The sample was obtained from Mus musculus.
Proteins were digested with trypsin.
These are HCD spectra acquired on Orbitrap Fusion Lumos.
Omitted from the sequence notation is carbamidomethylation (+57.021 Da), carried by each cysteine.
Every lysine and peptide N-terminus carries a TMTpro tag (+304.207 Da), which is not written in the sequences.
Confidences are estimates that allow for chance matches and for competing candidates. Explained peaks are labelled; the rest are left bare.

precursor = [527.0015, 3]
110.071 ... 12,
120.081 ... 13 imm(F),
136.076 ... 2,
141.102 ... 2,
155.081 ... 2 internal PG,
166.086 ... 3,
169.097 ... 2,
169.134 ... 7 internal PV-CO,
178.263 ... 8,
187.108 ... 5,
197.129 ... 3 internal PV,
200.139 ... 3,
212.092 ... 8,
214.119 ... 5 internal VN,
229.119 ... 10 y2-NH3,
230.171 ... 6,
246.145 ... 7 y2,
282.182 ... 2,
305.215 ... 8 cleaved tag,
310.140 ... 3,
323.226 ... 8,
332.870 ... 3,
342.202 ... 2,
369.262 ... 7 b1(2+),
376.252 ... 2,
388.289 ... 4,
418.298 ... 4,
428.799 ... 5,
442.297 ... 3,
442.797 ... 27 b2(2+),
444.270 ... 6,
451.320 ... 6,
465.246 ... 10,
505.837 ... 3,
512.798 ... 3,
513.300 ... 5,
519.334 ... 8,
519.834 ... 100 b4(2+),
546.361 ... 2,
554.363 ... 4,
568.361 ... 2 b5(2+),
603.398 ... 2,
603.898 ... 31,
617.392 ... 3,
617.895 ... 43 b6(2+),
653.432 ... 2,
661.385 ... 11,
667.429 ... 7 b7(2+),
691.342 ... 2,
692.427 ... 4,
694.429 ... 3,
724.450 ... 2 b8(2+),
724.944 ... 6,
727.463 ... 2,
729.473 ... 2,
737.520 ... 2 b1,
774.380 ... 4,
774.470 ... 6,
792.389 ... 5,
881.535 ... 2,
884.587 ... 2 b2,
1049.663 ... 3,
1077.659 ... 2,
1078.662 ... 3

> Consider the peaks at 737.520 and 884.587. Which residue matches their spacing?
Gap of 147.067 observed, consistent with residue mass 147.068 for phenylalanine (F).

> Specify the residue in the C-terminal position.
Leucine or isoleucine, L/I.

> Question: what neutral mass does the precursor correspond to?
Subtract 1.00728 from the m/z and multiply the result by 3: 1577.983 Da.

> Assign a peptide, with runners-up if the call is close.
KFPGPVVNL
Posterior probability: 99%

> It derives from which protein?
Small muscular protein (Smpx, Q9DC77), residues 59 to 67.

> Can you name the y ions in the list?
y2.

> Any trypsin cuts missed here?
The enzyme failed to cut after K1, giving a count of 1.

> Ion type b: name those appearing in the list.
b1, b2, b4, b5, b6, b7 and b8.